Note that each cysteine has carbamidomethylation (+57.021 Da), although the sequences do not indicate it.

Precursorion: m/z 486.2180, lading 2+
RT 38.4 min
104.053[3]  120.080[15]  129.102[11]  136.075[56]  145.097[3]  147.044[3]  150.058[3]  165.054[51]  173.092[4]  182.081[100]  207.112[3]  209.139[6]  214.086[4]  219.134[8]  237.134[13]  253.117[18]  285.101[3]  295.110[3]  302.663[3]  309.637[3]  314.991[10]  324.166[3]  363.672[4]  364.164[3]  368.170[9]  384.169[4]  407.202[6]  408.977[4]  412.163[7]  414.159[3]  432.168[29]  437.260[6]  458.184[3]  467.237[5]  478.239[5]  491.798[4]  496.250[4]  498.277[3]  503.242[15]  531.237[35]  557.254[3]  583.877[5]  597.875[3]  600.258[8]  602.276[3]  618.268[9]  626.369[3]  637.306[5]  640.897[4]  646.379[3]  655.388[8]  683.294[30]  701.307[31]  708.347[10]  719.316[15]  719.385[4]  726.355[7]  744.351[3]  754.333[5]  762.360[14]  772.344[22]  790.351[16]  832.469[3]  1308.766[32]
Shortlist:
* FM(ox)HVSTAY (confidence 99%)
Chemical formula: C44H62N10O13S
Theoretical neutral mass: 970.4219 Da
Precursor mass error: -0.4 ppm
Bond coverage: 6 of 7
Neutral mass: 970.421 Da
Residues whose order the peaks leave open: F1-M2
What each peak is: 182.081 [y1+] | 253.117 [y2+] | 295.110 [b2+] | 432.168 [b3+] | 531.237 [b4+] | 618.268 [b5+] | 309.637 [b5++] | 719.316 [b6+] | 790.351 [b7+] | 368.170 [b3-CH4SO+] | 414.159 [b3-H2O+] | 467.237 [b4-CH4SO+] | 600.258 [b5-H2O+] | 701.307 [b6-H2O+] | 726.355 [b7-CH4SO+] | 772.344 [b7-H2O+] | 503.242 [a4+] | 762.360 [a7+] | 145.097 [internal-TA-CO] | 173.092 [internal-TA] | 209.139 [internal-HV-CO] | 237.134 [internal-HV] | 285.101 [internal-M(ox)H] | 324.166 [internal-HVS] | 384.169 [internal-M(ox)HV] | 104.053 [M immonium] | 120.080 [F immonium] | 136.075 [Y immonium]

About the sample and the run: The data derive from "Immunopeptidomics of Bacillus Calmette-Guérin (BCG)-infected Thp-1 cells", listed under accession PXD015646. These peptides were analyzed without prior protease digestion. Acquired on Orbitrap Fusion Lumos.